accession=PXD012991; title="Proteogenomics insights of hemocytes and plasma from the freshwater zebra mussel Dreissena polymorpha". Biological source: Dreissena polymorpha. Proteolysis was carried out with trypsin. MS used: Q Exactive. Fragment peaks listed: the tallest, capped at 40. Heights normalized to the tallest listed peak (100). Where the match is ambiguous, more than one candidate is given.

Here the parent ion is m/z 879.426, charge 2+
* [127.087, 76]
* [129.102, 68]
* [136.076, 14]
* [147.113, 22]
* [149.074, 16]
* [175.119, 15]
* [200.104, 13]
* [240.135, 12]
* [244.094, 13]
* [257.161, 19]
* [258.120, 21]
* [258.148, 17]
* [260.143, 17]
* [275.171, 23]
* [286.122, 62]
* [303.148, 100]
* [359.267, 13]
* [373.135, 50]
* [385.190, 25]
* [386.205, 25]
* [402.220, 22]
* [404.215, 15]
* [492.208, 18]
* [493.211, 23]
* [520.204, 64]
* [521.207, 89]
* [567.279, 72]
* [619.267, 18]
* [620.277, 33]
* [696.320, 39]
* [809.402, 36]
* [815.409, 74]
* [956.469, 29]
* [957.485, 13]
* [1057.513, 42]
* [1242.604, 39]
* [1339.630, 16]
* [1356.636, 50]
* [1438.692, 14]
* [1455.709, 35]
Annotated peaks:
- 303.148: b2
- 567.279: y4
- 129.102: y1-H2O
- 286.122: b2-NH3
- 1356.636: y11
- 1057.513: y8
- 1242.604: y10
- 696.320: y5
- 809.402: y6
- 1455.709: y12
- 956.469: y7
- 385.190: b3-NH3
- 386.205: y3-H2O
- 275.171: y2
- 402.220: b3
- 147.113: y1
- 257.161: y2-H2O
- 258.148: y2-NH3
- 1339.630: y11-NH3
- 404.215: y3
- 1438.692: y12-NH3
- 136.076: Imm-Y
Interpretation: MK(+43.01)VNGQTFLEYEQK, probability 85%; else (+43.01)-MKVNGQTFLEYEQK, probability 5%
Mods: carbamylation on K2; Elemental formula: C77H120N20O25S; Theoretical neutral mass: 1756.8454 Da; Intensity explained: 58%; Protein match: Galectin (DPMN_087444, A0A9D4KST6); Protein's organism: Dreissena polymorpha; Measured neutral mass: 1756.837 Da; Residues the ladder does not order: M1-K2, G5-Q6